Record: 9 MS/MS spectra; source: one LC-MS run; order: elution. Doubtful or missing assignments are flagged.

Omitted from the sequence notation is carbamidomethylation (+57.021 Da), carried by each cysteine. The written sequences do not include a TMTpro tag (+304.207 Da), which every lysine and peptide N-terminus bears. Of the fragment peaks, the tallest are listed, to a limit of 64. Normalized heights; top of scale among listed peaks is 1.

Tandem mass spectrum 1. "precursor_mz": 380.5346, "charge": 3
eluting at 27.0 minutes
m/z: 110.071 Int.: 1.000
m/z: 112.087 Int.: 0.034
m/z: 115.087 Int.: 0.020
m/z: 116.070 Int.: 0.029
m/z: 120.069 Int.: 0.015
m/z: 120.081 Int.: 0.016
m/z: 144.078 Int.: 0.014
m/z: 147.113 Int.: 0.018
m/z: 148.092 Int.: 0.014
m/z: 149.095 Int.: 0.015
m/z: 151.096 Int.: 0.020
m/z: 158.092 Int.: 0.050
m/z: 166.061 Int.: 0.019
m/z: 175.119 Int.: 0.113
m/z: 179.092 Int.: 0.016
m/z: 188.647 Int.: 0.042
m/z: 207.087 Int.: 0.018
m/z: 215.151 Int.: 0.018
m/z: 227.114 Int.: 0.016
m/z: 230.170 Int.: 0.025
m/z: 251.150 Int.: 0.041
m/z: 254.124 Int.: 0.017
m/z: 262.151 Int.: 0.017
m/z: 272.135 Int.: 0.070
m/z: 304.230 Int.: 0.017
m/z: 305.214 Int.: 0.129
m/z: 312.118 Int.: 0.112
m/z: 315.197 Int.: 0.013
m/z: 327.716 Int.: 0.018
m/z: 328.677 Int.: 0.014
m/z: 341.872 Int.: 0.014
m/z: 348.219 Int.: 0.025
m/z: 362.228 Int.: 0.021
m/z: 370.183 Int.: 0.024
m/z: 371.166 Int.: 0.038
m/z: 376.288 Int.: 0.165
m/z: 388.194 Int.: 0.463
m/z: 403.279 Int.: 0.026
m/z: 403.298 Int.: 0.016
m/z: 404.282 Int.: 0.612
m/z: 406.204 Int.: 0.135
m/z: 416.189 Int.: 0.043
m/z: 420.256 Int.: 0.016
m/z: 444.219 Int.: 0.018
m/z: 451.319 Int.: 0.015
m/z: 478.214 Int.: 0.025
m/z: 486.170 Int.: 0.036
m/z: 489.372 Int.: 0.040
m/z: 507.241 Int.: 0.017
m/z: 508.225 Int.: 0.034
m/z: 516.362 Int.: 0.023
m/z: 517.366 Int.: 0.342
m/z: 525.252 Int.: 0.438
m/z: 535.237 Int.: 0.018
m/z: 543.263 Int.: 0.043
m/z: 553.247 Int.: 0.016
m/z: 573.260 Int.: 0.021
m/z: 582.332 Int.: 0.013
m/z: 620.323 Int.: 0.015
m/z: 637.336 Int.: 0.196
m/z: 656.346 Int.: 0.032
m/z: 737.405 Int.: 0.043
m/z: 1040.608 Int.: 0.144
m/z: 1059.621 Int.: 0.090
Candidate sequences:
1) VLHS[Phospho]GSR | 0.95
Mods: phosphorylation on S4
Formula: C39[13C]7H80N13[15N]2O16P
Mass error: -0.1 ppm
Observed mass: 1138.582 Da
Fragment matches: 110.071 H immonium, 112.087 R-NH3 immonium, 158.092 y1-NH3, 175.119 y1, 251.150 internal-LH, 262.151 y2, 305.214 whole tag, 312.118 y5²⁺, 327.716 b3²⁺, 362.228 b4-H3PO4²⁺, 376.288 a1, 388.194 y4-H3PO4, 404.282 b1, 486.170 y4, 489.372 a2, 517.366 b2, 525.252 y5-H3PO4

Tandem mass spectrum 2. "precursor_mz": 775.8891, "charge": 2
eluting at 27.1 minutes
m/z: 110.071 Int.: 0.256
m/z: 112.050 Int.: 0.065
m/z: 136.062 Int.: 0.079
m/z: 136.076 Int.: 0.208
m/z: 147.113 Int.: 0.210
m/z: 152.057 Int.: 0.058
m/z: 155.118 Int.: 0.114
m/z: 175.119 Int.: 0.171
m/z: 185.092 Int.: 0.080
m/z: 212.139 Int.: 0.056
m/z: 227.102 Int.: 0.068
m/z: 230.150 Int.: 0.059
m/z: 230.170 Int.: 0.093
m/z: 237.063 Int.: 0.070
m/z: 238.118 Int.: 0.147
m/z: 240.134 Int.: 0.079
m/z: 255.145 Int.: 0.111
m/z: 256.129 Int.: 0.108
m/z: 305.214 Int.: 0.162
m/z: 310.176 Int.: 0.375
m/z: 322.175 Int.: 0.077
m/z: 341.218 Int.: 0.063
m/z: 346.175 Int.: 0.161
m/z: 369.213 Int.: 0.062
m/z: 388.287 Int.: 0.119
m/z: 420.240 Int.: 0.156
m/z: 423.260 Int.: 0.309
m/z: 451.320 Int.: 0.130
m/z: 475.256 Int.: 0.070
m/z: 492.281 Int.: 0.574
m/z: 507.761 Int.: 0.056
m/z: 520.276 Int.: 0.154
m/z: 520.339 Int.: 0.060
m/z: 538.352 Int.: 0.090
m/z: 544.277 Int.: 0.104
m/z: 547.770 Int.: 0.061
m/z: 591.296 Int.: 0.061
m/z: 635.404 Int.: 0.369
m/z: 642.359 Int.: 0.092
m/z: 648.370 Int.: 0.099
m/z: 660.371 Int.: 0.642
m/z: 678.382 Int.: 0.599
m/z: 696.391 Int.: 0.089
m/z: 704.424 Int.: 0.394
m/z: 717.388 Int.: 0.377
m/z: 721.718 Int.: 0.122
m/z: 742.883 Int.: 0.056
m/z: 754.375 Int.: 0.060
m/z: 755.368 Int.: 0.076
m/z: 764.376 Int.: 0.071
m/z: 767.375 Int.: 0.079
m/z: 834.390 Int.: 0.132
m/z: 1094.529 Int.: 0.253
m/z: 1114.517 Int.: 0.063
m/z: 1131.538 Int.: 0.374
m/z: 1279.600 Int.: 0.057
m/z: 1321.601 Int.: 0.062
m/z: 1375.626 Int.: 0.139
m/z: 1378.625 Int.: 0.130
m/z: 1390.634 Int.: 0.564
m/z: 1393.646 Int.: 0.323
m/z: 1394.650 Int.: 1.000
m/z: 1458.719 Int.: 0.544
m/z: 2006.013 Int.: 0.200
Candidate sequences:
1) DQGNDSVSTAPR | 0.90
Mods: only the fixed ones
Formula: C56[13C]7H104N18[15N]2O25
Mass error: -1.3 ppm
Taxon: Rattus norvegicus
Observed mass: 1549.764 Da
Fragment matches: 175.119 y1, 255.145 y2-NH3, 305.214 whole tag, 420.240 b1, 717.388 y7, 767.375 prec-NH3²⁺, 834.390 b5, 1114.517 y11-NH3, 1131.538 y11, 1279.600 b10

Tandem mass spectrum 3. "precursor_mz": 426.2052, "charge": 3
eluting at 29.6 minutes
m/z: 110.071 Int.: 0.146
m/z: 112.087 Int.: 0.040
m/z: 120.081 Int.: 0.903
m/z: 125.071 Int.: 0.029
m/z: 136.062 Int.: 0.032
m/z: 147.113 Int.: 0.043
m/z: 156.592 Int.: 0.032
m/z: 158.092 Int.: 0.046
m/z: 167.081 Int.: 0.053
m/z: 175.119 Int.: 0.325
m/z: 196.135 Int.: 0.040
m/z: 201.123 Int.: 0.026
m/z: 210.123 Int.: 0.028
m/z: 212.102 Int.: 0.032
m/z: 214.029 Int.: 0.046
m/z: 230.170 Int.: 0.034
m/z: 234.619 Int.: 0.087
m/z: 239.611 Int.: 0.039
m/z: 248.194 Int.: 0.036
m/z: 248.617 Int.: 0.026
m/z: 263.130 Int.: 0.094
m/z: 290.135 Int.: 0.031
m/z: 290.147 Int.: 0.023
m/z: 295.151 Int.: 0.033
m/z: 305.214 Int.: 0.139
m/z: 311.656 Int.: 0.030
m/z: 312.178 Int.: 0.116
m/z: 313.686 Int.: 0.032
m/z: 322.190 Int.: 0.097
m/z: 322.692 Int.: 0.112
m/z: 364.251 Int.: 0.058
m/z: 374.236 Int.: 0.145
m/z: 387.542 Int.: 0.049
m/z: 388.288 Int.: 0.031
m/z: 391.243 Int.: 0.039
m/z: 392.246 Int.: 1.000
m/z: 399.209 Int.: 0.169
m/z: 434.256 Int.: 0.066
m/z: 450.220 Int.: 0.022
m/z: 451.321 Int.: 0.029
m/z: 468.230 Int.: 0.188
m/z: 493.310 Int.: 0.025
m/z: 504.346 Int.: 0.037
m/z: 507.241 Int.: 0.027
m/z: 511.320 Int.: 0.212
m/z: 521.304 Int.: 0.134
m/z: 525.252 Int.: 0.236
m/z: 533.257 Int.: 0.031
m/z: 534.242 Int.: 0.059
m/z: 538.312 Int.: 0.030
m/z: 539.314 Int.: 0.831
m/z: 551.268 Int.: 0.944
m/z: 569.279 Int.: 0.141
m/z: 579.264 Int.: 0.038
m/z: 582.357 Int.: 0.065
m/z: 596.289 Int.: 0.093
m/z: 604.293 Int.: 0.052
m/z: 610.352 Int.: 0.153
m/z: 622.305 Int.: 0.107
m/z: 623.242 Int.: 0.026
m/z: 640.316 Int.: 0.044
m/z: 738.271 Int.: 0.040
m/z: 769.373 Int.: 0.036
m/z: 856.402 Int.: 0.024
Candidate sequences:
1) SFATS[Phospho]SHR | 0.95
Mods: phosphorylation on S5
Formula: C45[13C]7H83N14[15N]2O19P
Mass error: +0.3 ppm
Observed mass: 1275.594 Da
Fragment matches: 110.071 H immonium, 112.087 R-NH3 immonium, 120.081 F immonium, 156.592 y2²⁺, 158.092 y1-NH3, 175.119 y1, 234.619 y4-H3PO4²⁺, 295.151 y2-NH3, 305.214 whole tag, 312.178 y2, 364.251 a1, 392.246 b1, 399.209 y3, 468.230 y4-H3PO4, 511.320 a2, 521.304 b2-H2O, 539.314 b2, 569.279 y5-H3PO4, 582.357 a3, 610.352 b3, 640.316 y6-H3PO4

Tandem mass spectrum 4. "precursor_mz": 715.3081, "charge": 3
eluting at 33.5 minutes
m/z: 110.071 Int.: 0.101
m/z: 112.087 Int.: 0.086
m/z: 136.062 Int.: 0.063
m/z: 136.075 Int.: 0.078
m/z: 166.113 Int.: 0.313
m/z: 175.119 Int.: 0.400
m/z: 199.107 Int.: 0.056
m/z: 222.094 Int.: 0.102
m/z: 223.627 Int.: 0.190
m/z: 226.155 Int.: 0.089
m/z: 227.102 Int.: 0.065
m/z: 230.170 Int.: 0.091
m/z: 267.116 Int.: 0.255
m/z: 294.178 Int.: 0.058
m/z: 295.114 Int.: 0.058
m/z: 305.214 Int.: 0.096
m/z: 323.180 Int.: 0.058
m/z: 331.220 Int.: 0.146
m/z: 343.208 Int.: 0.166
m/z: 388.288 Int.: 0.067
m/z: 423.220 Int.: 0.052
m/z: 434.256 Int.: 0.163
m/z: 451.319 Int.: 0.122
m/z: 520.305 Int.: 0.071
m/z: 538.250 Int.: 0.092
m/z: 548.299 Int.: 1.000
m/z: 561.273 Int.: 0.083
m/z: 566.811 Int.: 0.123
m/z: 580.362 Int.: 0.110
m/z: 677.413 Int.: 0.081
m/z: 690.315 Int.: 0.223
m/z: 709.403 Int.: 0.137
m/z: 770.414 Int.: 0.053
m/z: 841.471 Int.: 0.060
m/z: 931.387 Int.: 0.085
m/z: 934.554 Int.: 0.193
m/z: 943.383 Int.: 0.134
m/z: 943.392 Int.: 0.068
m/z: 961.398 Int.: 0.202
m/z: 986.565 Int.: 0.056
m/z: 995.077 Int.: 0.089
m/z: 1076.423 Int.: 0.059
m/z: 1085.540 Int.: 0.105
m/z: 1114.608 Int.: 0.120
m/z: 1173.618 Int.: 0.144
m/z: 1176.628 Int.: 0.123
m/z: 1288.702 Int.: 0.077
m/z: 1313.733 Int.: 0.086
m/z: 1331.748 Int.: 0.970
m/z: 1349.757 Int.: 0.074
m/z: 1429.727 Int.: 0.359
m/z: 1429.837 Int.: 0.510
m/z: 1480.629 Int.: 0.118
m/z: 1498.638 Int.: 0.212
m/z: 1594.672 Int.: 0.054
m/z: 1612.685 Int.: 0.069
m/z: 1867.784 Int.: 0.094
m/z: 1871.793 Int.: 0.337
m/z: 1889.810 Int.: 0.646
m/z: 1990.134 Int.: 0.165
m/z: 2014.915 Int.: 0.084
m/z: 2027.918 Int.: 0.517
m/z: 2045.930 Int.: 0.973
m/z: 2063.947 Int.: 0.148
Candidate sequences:
1) ENPPVEDSS[Phospho]DEDDRR | 0.55
2) ENPPVEDS[Phospho]SDEDDRR | 0.40
Too few site-determining ions to place the modification firmly.
Taxon: Rattus norvegicus
Observed mass: 2142.902 Da
Fragment matches (first sequence): 112.087 R-NH3 immonium, 166.113 y2²⁺, 175.119 y1, 223.627 y3²⁺, 294.178 internal-PPV, 305.214 whole tag, 331.220 y2, 423.220 internal-PPVE, 434.256 b1, 520.305 a2, 538.250 internal-PPVED, 548.299 b2, 561.273 y4, 690.315 y5, 841.471 b5, 961.398 y8-H3PO4, 1076.423 y9-H3PO4, 1085.540 b7, 1498.638 y13-H3PO4, 1612.685 y14-H3PO4

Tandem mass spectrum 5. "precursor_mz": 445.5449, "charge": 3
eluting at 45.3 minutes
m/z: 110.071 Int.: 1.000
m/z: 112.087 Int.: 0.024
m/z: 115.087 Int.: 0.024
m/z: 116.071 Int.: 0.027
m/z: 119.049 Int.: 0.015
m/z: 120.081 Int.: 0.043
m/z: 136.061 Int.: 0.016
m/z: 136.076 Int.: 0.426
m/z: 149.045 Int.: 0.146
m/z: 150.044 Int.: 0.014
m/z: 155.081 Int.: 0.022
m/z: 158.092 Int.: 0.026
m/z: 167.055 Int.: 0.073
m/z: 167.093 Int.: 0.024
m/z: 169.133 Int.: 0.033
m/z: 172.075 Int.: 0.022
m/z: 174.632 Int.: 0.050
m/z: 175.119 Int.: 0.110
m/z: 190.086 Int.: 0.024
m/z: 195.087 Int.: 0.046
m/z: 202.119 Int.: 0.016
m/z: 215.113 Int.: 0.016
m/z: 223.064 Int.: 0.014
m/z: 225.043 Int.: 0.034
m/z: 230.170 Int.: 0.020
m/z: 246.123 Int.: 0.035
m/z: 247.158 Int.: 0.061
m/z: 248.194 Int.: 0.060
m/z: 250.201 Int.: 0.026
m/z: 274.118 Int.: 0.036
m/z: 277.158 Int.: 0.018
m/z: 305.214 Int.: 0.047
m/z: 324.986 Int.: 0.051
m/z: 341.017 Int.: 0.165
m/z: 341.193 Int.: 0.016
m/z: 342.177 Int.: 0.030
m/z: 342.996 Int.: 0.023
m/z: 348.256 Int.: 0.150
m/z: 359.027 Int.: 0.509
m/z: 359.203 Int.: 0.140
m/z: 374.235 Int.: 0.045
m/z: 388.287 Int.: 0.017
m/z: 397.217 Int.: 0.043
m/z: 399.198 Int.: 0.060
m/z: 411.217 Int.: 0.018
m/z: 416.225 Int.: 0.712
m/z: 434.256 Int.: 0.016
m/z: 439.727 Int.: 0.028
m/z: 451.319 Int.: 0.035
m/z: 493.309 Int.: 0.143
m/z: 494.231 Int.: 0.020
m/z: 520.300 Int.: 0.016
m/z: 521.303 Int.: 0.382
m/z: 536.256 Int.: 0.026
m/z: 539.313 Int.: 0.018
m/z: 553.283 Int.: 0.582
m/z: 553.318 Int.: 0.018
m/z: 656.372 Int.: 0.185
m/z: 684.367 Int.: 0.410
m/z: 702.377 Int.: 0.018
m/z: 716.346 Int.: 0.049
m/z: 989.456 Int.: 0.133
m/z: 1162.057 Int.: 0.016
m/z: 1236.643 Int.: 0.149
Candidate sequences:
1) S[Phospho]FYHGPSR | 0.99
Mods: phosphorylation on S1
Formula: C51[13C]7H85N14[15N]2O18P
Mass error: -0.9 ppm
Taxon: Rattus norvegicus
Observed mass: 1333.613 Da
Fragment matches: 110.071 H immonium, 112.087 R-NH3 immonium, 120.081 F immonium, 136.076 Y immonium, 155.081 internal-GP, 158.092 y1-NH3, 167.093 internal-HG-CO, 175.119 y1, 195.087 internal-HG, 305.214 whole tag, 341.193 y3-H2O, 342.177 y3-NH3, 359.203 y3, 399.198 y4-NH3, 411.217 b4-H3PO4²⁺, 416.225 y4, 439.727 b5-H3PO4²⁺, 521.303 b2-H3PO4, 536.256 y5-NH3, 553.283 y5, 684.367 b3-H3PO4, 716.346 y6

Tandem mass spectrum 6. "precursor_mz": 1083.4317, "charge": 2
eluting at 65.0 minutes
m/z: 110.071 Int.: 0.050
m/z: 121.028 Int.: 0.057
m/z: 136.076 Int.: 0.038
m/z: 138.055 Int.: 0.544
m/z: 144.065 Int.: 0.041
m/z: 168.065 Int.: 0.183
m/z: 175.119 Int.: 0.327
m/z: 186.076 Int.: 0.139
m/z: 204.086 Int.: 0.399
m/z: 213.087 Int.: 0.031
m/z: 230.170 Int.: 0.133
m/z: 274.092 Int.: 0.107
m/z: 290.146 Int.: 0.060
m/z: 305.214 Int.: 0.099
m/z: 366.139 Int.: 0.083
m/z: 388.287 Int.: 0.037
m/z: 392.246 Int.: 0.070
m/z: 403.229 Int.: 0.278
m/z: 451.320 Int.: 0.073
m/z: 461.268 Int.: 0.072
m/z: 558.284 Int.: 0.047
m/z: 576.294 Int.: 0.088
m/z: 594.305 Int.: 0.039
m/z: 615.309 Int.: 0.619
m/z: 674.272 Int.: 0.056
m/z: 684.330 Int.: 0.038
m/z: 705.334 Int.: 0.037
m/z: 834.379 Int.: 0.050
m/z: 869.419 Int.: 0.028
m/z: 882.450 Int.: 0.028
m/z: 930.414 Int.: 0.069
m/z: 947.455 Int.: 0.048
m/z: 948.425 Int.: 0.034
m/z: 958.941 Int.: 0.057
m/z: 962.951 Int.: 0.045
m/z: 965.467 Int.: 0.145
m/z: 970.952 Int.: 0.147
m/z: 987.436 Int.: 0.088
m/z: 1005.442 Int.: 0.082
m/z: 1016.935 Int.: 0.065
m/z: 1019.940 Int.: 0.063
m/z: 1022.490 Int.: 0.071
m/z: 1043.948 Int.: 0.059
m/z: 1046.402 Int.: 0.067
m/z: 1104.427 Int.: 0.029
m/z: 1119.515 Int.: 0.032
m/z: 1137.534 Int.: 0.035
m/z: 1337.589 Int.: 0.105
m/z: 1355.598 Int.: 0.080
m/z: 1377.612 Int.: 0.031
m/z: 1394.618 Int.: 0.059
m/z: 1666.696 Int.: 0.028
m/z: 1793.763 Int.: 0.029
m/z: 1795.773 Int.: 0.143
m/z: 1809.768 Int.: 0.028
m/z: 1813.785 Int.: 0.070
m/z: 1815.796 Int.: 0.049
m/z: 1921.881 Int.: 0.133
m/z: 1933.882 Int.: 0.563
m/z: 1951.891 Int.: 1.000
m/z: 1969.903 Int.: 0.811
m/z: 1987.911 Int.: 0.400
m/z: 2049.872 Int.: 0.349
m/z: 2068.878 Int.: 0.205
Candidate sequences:
1) SS[Phospho]DEENGPPSS[Phospho]PDLDR | 0.90
Mods: phosphorylation on S2 and phosphorylation on S11
Formula: C75[13C]7H131N21[15N]2O41P2
Mass error: -1.6 ppm
Observed mass: 2164.849 Da
Fragment matches: 175.119 y1, 290.146 y2, 305.214 whole tag, 392.246 b1, 403.229 y3, 461.268 b2-H3PO4, 576.294 b3-H3PO4, 615.309 y5, 674.272 b3, 684.330 y6-H3PO4, 705.334 b4-H3PO4, 834.379 b5-H3PO4, 948.425 b6-H3PO4, 965.467 y9-H3PO4, 1005.442 b7-H3PO4, 1022.490 y10-H3PO4, 1046.402 b6, 1394.618 y13-H3PO4

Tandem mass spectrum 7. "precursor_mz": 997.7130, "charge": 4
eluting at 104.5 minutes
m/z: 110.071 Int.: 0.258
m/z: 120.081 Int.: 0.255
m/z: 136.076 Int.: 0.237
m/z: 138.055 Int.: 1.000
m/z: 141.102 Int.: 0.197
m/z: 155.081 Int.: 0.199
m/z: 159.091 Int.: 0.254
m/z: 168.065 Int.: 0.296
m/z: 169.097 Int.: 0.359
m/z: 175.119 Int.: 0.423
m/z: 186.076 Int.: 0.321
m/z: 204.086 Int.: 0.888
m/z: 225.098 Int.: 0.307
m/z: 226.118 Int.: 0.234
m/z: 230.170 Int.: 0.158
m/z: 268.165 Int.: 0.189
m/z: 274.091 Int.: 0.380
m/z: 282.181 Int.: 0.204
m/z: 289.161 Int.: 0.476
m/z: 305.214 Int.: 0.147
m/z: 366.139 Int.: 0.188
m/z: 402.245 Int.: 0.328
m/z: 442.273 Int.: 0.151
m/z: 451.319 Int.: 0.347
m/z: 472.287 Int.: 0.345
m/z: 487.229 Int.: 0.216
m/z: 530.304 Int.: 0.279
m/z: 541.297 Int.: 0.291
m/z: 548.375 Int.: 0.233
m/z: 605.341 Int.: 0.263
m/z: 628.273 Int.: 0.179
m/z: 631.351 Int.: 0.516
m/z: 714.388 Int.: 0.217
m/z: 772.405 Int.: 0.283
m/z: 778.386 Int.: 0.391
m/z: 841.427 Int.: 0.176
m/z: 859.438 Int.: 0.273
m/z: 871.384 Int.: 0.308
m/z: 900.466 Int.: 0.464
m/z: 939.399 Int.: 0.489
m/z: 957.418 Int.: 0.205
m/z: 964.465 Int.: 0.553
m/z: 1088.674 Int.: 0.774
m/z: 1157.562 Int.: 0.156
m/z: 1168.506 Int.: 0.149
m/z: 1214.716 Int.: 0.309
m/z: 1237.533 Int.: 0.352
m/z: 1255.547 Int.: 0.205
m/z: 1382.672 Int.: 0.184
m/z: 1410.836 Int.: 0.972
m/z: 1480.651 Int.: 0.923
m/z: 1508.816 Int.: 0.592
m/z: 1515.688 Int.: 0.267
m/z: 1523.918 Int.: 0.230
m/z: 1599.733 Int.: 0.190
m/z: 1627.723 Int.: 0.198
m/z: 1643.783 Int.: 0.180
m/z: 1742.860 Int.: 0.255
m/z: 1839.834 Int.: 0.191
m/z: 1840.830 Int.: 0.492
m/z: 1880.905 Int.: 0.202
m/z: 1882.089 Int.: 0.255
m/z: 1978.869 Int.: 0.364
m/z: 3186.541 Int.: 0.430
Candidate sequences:
1) HNS[Phospho]FSPNSPQFNVSSPALLEEDNQWM[Oxidation]TQINR | 0.70
2) HNSFS[Phospho]PNSPQFNVSSPALLEEDNQWM[Oxidation]TQINR | 0.25
Too few site-determining ions to place the modification firmly.
Taxon: Rattus norvegicus
Observed mass: 3986.823 Da
Fragment matches (first sequence): 110.071 H immonium, 120.081 F immonium, 141.102 internal-PA-CO, 159.091 W immonium, 169.097 internal-PA, 175.119 y1, 226.118 internal-PQ, 282.181 internal-PAL, 289.161 y2, 305.214 whole tag, 402.245 y3, 442.273 b1, 487.229 internal-PQFN, 530.304 y4, 628.273 b8²⁺, 631.351 y5, 714.388 y6-CH4SO, 772.405 b4-H3PO4, 778.386 y6, 859.438 b5-H3PO4, 871.384 b12²⁺, 900.466 y7-CH4SO, 939.399 b5-H2O, 957.418 b5, 964.465 y7, 1157.562 b8-H3PO4, 1168.506 b7, 1237.533 b8-H2O, 1255.547 b8, 1382.672 b10-H3PO4, 1480.651 b10, 1515.688 y12-CH4SO, 1599.733 a11, 1627.723 b11, 1643.783 b12-H3PO4, 1742.860 b13-H3PO4, 1840.830 b13

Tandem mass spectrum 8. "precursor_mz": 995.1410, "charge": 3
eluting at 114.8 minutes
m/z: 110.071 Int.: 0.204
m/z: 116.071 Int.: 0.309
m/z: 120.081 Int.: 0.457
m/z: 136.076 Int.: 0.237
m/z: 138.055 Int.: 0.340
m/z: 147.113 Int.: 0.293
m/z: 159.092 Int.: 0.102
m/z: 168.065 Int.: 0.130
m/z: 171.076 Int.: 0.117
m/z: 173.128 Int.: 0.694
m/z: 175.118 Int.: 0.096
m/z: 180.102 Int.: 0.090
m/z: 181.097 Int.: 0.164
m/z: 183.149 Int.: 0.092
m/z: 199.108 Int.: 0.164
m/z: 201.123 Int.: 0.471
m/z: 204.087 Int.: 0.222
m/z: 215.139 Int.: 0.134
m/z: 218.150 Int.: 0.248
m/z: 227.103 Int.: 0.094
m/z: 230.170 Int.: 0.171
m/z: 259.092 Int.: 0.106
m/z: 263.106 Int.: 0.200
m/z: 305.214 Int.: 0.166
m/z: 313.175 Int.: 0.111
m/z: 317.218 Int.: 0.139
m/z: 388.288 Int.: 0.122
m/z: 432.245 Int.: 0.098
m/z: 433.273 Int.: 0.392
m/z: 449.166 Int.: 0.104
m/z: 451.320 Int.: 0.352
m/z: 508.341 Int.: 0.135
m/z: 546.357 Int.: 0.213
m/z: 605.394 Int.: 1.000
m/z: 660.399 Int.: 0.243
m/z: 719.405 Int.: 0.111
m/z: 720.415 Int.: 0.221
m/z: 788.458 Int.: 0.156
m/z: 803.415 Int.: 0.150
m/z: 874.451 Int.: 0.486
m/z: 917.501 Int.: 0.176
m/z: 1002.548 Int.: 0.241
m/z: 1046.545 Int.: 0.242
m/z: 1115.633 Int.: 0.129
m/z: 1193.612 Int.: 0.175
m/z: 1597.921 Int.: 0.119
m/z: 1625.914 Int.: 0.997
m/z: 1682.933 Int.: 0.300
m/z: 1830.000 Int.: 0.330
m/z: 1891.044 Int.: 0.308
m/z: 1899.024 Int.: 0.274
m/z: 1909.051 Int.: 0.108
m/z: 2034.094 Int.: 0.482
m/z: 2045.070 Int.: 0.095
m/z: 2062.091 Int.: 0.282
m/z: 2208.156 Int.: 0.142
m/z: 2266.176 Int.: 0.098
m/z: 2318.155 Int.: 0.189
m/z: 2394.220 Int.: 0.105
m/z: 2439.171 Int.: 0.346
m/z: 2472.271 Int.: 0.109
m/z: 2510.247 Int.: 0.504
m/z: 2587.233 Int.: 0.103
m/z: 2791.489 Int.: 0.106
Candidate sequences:
1) QINQEEFKGFS[Phospho]YFGEDLM[Oxidation]P | 0.99
Mods: phosphorylation on S11 and oxidation on M18
Formula: C120[13C]14H198N25[15N]4O43PS
Mass error: +0.1 ppm
Taxon: Rattus norvegicus
Observed mass: 2982.401 Da
Fragment matches: 116.071 y1, 120.081 F immonium, 136.076 Y immonium, 199.108 y2-CH4SO, 263.106 y2, 305.214 whole tag, 433.273 b1, 449.166 internal-FGED, 546.357 b2, 660.399 b3, 788.458 b4, 917.501 b5, 1046.545 b6, 1193.612 b7, 1597.921 a8, 1625.914 b8, 1682.933 b9, 1830.000 b10, 1899.024 b11-H3PO4, 2062.091 b12-H3PO4, 2266.176 b14-H3PO4, 2510.247 b16-H3PO4

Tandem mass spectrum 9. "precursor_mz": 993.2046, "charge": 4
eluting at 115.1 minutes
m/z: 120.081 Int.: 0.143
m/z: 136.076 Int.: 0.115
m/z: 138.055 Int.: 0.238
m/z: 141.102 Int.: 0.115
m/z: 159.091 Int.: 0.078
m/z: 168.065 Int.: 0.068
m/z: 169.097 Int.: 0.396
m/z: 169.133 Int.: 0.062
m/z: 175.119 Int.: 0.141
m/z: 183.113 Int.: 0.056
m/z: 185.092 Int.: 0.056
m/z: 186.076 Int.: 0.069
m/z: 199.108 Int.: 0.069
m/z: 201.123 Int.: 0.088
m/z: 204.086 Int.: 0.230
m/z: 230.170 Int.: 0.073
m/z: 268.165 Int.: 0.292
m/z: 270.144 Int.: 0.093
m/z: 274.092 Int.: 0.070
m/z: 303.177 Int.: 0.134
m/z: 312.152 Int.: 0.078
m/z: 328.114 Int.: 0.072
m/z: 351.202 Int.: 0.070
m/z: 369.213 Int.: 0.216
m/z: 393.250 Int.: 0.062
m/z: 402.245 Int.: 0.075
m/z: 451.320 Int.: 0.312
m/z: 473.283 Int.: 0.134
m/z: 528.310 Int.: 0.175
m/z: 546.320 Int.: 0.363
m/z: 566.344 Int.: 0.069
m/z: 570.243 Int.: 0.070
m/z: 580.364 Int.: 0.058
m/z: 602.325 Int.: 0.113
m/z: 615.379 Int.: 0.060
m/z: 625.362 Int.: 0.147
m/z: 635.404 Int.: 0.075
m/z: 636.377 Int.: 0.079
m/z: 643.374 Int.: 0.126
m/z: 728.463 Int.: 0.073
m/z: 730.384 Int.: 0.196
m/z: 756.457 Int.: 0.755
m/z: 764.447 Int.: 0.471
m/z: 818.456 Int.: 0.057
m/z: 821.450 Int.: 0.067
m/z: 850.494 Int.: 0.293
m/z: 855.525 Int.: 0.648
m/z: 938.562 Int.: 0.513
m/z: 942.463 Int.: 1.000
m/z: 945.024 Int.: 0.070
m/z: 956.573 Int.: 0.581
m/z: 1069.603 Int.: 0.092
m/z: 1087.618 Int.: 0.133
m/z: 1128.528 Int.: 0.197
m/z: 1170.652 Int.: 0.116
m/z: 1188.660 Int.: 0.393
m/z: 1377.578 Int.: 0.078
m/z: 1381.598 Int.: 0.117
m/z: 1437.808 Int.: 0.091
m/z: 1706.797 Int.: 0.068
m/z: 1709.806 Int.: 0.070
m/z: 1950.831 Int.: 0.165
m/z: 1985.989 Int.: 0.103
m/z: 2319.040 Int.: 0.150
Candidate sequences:
1) GPSPLVTMTPAVPAVT[Phospho]PVDEESS[Phospho]DGEPDQEAVQR | 0.30
2) GPSPLVTMTPAVPAVT[Phospho]PVDEES[Phospho]SDGEPDQEAVQR | 0.30
3) GPSPLVTMTPAVPAVTPVDEES[Phospho]S[Phospho]DGEPDQEAVQR | 0.15
4) GPSPLVTMT[Phospho]PAVPAVT[Phospho]PVDEESSDGEPDQEAVQR | 0.05
5) another sequence or form | 0.20
Too few site-determining ions to place the modification firmly.
Taxon: Rattus norvegicus
Observed mass: 3968.789 Da
Fragment matches (first sequence): 141.102 internal-PA-CO, 169.097 internal-PA, 175.119 y1, 183.113 internal-VT-H2O, 185.092 internal-PS, 199.108 internal-TP, 201.123 internal-VT, 268.165 internal-PAV, 270.144 internal-TPA, 303.177 y2, 369.213 internal-TPAV, 402.245 y3, 473.283 y4, 528.310 b3-H2O, 546.320 b3, 570.243 internal-PVDEE, 602.325 y5, 615.379 a4, 625.362 b4-H2O, 643.374 b4, 728.463 a5, 730.384 y6, 756.457 b5, 855.525 b6, 938.562 b7-H2O, 942.463 y8, 956.573 b7, 1069.603 b8-H2O, 1087.618 b8, 1128.528 y10, 1170.652 b9-H2O, 1188.660 b9, 1437.808 b12-H2O

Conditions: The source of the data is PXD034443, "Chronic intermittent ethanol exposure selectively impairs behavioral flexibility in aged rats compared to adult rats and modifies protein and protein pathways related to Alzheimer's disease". This one is from Rattus norvegicus. Sample conditions: material: hippocampus; time: young adult (8 weeks old at start); extract: phosphopeptide enrichment; tmt mix: ethanol gavage and water gavage rats; fraction: 3. Enzyme used for proteolysis: trypsin. Data acquired on Q Exactive HF.